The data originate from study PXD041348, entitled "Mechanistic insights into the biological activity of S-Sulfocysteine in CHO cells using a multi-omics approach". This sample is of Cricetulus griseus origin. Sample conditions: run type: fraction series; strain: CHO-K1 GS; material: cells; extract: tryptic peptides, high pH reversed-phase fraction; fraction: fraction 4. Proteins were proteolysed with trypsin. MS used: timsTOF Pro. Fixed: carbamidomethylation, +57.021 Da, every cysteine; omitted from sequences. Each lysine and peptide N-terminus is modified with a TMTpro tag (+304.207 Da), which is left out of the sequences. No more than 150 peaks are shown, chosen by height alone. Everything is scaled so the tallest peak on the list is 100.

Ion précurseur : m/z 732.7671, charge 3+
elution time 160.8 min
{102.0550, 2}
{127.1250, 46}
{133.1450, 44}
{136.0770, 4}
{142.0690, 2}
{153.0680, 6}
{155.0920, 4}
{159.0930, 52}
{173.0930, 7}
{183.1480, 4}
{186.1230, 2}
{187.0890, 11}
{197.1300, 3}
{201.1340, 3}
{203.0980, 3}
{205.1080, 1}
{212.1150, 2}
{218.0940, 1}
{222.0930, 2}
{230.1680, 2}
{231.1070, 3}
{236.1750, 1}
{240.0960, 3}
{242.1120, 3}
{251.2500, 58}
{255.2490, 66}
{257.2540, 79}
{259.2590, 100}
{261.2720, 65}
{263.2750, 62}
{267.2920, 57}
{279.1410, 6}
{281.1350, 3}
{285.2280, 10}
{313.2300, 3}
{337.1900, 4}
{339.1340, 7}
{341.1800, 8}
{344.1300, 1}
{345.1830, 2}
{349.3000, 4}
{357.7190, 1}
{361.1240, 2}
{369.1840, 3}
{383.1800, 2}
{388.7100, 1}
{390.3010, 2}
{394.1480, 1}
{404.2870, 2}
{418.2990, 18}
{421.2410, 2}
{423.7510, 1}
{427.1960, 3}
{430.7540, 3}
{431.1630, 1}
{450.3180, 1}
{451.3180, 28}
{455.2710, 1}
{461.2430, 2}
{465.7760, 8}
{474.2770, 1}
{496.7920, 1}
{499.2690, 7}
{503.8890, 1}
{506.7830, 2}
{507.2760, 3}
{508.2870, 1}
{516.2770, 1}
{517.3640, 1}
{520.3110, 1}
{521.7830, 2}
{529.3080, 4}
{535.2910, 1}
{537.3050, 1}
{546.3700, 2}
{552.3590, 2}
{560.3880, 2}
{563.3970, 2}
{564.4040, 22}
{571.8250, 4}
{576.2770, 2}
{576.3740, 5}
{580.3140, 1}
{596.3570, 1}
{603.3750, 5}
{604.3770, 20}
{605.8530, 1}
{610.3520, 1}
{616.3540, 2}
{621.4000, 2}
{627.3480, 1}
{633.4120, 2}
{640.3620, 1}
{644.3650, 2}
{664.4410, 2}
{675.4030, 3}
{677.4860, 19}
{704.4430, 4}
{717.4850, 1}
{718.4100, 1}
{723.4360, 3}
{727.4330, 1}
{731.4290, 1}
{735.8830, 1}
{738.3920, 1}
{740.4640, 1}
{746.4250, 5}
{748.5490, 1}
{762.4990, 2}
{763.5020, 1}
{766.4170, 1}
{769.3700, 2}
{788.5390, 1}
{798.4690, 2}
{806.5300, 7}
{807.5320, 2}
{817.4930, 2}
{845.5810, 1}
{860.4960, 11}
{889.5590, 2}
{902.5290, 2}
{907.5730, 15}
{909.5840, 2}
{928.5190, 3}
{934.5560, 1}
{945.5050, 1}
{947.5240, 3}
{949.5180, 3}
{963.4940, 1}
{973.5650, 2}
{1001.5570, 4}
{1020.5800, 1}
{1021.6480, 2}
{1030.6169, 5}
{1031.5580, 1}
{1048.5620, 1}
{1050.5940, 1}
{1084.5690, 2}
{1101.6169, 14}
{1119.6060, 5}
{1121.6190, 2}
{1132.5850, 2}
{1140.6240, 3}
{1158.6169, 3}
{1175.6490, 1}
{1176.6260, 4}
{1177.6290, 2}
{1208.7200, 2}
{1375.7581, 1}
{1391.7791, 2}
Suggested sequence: LWQQSTAGLTELLK
Confidence: almost certain
Other possibilities: -
Molecular formula: C88[13C]14H168N20[15N]4O28
Theoretical neutral mass: 2195.2811 Da
Mass error: -0.7 ppm
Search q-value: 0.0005
Neutral mass: 2195.279 Da
Order taken from the database: none
Interpreted peaks: Imm-E = 102.0550, reporter ion = 127.1250, reporter ion = 133.1450, Imm-W = 159.0930, a1 = 390.3010, b1 = 418.2990, y1 = 451.3180, y2 = 564.4040, a2 = 576.3740, b2 = 604.3770, y3 = 677.4860, a3 = 704.4430, y4 = 806.5300, y4 isotope = 807.5320, b4 = 860.4960, y5-H2O = 889.5590, y5 = 907.5730, b5 = 947.5240, a6 = 1020.5800, b6-NH3 = 1031.5580, b6 = 1048.5620, b7 = 1119.6060, b8-H2O = 1158.6169, b8 = 1176.6260, b8 isotope = 1177.6290